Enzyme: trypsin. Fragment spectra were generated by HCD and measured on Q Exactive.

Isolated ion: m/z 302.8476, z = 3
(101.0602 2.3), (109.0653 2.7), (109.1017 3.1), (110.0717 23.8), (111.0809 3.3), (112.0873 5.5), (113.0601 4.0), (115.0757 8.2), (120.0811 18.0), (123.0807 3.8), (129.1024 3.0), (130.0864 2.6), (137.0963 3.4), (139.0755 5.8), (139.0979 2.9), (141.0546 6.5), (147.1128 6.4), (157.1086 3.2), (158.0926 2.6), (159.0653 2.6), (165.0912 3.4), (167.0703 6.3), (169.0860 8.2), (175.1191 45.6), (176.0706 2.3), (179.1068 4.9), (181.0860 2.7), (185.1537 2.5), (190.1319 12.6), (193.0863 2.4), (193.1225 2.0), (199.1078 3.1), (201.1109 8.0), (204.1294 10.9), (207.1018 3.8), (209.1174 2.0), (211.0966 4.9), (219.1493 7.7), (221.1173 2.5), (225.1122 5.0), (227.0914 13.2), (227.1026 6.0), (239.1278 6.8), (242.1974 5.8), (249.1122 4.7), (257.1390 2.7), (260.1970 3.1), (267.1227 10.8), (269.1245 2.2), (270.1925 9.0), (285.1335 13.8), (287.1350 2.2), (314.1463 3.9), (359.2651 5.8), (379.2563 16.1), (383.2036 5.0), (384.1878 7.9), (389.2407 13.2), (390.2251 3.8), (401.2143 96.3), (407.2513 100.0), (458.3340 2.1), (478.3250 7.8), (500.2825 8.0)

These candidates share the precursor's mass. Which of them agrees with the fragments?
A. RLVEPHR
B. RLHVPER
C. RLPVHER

Chosen: B (RLHVPER). The b and y ions that match come to 2 for A, 7 for B and 3 for C.

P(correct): 85%
Marked peaks: {"y1+": 175.12, "y3+": 401.21, "y3++": 201.11, "y4+": 500.28, "b2+": 270.19, "b3+": 407.25, "b3++": 204.13, "y1-H2O+": 157.11, "y1-NH3+": 158.09, "y2-NH3+": 287.14, "y3-H2O+": 383.20, "y3-NH3+": 384.19, "b3-H2O+": 389.24, "b3-NH3+": 390.23, "a2+": 242.20, "a3+": 379.26, "int. PE-CO": 199.11, "int. PE": 227.10, "imm H": 110.07, "imm R-NH3": 112.09}